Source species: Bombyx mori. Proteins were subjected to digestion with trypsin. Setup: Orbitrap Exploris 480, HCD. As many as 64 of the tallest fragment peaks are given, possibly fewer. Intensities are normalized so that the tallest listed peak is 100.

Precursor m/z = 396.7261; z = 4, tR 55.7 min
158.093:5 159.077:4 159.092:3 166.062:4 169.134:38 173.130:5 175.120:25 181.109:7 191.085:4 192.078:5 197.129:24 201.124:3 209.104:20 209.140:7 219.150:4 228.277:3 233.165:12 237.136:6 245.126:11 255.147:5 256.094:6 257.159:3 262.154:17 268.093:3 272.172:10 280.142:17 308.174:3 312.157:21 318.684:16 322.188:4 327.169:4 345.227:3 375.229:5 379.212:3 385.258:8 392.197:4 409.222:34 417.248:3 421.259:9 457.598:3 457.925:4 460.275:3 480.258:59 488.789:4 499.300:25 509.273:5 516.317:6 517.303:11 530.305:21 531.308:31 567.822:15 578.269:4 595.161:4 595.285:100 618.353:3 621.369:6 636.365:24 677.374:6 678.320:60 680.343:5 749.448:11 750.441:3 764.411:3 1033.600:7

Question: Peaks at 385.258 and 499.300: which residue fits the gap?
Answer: The residue matching the gap of 114.042 is asparagine (N), residue mass 114.043.

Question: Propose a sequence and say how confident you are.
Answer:
* AAAHVTGGGLLHNLPR, 99%

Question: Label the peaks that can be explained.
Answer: y1-NH3 (158.093) | y1 (175.120) | y2-NH3 (255.147) | y2 (272.172) | int. AAH (280.142) | int. AHV (308.174) | y5++ (318.684) | y6++ (375.229) | int. AAHV (379.212) | y3 (385.258) | b10-H2O++ (409.222) | int. GLLH (421.259) | y13+++ (457.598) | y8++ (460.275) | y9++ (488.789) | y4 (499.300) | y10++ (517.303) | y11++ (567.822) | y5 (636.365) | y13-NH3++ (677.374) | y6 (749.448) | y10 (1033.600)

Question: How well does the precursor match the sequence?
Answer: Calculated m/z: 396.7246; error: +3.8 ppm.

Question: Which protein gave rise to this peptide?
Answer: Trifunctional purine biosynthetic protein adenosine-3 (A0A8R1WJ54), residues 1044 to 1059.

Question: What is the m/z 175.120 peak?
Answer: The ion observed at m/z 175.120 is y1. It represents the last residue (R), charge 1+.

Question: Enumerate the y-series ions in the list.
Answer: y1, y2, y3, y4, y5, y6, y8, y9, y10, y11 and y13.